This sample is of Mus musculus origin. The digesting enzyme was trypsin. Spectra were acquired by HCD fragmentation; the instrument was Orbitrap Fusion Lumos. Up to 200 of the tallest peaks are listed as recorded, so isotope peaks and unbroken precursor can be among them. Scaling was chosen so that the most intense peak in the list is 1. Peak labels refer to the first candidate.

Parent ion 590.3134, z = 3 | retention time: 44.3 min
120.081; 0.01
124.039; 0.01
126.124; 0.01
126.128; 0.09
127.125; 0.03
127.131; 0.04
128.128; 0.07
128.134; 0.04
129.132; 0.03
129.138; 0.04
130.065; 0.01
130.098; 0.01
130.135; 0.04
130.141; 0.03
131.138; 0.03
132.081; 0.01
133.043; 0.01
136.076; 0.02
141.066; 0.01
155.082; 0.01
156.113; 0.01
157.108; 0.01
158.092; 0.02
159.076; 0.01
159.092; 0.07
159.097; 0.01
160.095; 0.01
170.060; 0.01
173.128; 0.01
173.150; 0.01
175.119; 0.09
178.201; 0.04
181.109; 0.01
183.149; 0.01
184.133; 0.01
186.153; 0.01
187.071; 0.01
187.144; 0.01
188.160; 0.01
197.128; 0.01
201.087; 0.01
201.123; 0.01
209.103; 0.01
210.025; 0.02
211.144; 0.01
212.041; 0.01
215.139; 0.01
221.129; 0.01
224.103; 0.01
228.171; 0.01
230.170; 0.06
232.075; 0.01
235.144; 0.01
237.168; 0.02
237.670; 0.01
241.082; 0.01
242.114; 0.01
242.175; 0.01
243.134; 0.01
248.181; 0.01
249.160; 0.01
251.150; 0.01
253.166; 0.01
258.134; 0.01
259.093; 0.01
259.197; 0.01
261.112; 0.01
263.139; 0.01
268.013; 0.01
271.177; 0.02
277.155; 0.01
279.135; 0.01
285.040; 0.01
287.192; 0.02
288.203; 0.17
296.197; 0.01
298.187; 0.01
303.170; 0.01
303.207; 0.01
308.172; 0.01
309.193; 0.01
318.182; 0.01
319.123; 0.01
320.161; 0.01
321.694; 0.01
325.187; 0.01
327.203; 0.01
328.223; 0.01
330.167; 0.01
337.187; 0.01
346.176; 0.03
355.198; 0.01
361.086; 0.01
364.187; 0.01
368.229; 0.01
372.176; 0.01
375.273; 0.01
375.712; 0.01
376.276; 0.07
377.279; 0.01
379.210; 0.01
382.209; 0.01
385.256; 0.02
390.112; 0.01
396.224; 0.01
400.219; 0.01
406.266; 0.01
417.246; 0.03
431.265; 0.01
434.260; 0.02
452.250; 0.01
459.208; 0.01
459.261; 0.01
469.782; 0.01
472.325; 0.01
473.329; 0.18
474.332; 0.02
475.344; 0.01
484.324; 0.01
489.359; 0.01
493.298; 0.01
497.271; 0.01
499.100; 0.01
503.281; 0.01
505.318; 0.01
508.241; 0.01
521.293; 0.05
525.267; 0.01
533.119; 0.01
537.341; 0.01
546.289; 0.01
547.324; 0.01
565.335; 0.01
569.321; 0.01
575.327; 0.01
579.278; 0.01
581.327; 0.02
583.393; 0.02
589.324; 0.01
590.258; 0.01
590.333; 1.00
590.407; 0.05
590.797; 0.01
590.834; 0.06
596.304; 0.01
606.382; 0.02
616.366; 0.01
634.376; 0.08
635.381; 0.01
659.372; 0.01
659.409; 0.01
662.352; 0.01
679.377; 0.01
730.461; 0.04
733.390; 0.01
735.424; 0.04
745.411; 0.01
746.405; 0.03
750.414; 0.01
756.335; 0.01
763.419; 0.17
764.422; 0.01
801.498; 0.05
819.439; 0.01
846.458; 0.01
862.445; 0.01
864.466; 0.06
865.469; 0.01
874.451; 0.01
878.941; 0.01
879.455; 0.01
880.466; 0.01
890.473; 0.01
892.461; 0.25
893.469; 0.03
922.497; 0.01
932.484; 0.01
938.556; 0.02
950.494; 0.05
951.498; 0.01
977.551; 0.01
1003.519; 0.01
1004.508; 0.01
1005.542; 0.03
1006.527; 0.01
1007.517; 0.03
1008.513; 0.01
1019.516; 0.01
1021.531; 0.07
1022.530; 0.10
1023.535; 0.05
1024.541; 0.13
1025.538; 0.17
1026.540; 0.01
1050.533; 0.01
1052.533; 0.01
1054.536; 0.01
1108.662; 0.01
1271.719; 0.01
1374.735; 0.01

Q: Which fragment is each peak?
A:
  376.276 y1 +K[TMT6plex]
  473.329 y2 +P
  237.168 y2++
  659.409 y3 +W
  819.439 y4 +C[Carbamidomethyl]
  890.473 y5 +A
  1019.516 y6 +E
  155.082 b2 +PG
  242.114 b3 +S
  355.198 b4 +L
  452.250 b5 +P
  565.335 b6 +L
  679.377 b7 +N
  750.414 b8 +A
  879.455 b9 +E
  950.494 b10 +A
  321.694 y3-NH3++
  224.103 b3-H2O
  337.187 b4-H2O
  547.324 b6-H2O
  662.352 b7-NH3
  733.390 b8-NH3
  932.484 b10-H2O
  327.203 a4
  537.341 a6
  922.497 a10
  133.043 immonium C(cam)
  159.092 immonium W
  230.170 whole tag
  126.124 reporter
  126.128 reporter
  127.125 reporter
  127.131 reporter
  128.128 reporter
  128.134 reporter
  129.132 reporter
  129.138 reporter
  130.135 reporter
  130.141 reporter
  131.138 reporter
  160.095 immonium W isotope
  237.670 y2++ isotope
  377.279 y1 isotope
  474.332 y2 isotope
  880.466 b9 isotope
  951.498 b10 isotope

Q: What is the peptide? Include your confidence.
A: PGSLPLNAEAC[Carbamidomethyl]WPK[TMT6plex]
Reliability: high